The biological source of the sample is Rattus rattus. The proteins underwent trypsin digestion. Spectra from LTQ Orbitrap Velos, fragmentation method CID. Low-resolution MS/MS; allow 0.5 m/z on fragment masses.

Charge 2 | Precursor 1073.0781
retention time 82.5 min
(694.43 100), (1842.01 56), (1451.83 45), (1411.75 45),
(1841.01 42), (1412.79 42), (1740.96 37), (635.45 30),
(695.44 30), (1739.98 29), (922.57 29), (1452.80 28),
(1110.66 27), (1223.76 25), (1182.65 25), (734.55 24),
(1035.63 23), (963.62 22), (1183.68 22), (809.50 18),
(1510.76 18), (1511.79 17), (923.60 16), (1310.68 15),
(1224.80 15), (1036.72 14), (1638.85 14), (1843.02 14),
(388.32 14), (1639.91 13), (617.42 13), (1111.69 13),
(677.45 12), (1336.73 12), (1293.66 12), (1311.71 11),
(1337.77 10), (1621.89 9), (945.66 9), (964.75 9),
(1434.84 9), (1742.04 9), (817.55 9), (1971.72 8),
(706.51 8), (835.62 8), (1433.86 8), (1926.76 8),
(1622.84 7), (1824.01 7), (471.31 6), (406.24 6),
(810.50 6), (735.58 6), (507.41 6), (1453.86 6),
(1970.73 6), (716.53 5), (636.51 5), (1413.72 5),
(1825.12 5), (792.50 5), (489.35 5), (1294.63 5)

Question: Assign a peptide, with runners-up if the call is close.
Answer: [iTRAQ8plex]-TTQVTQFILDNYIER (prob. 99%)

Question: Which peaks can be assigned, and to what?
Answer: 694.43 is y5; 809.50 is y6; 922.57 is y7; 1035.63 is y8; 1182.65 is y9; 1310.68 is y10; 1411.75 is y11; 1510.76 is y12; 1638.85 is y13; 1739.98 is y14; 406.24 is b1; 507.41 is b2; 635.45 is b3; 734.55 is b4; 835.62 is b5; 963.62 is b6; 1110.66 is b7; 1223.76 is b8; 1336.73 is b9; 1451.83 is b10; 1842.01 is b13; 677.45 is y5-NH3; 792.50 is y6-NH3; 1293.66 is y10-NH3; 1621.89 is y13-NH3; 489.35 is b2-H2O; 617.42 is b3-H2O; 716.53 is b4-H2O; 817.55 is b5-H2O; 945.66 is b6-H2O; 1433.86 is b10-H2O; 1434.84 is b10-NH3; 1824.01 is b13-H2O; 706.51 is a4 or y11 2+; 636.51 is b3 M+1; 695.44 is y5 M+1; 735.58 is b4 M+1; 810.50 is y6 M+1; 923.60 is y7 M+1; 964.75 is b6 M+1; 1036.72 is y8 M+1; 1111.69 is b7 M+1; 1183.68 is y9 M+1; 1224.80 is b8 M+1; 1294.63 is y10-NH3 M+1; 1311.71 is y10 M+1; 1337.77 is b9 M+1; 1412.79 is y11 M+1; 1452.80 is b10 M+1; 1511.79 is y12 M+1; 1622.84 is y13-NH3 M+1; 1639.91 is y13 M+1; 1740.96 is y14 M+1; 1843.02 is b13 M+1

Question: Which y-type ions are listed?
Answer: y5, y6, y7, y8, y9, y10, y11, y12, y13 and y14.

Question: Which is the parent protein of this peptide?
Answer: ATP-dependent DNA/RNA helicase DHX36 (Dhx36, D4A2Z8, Rattus norvegicus), residues 229 to 243.

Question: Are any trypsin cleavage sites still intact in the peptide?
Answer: No missed sites.

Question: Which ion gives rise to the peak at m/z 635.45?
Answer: m/z 635.45 = b3; the first 3 residues (TTQ), charge 1+.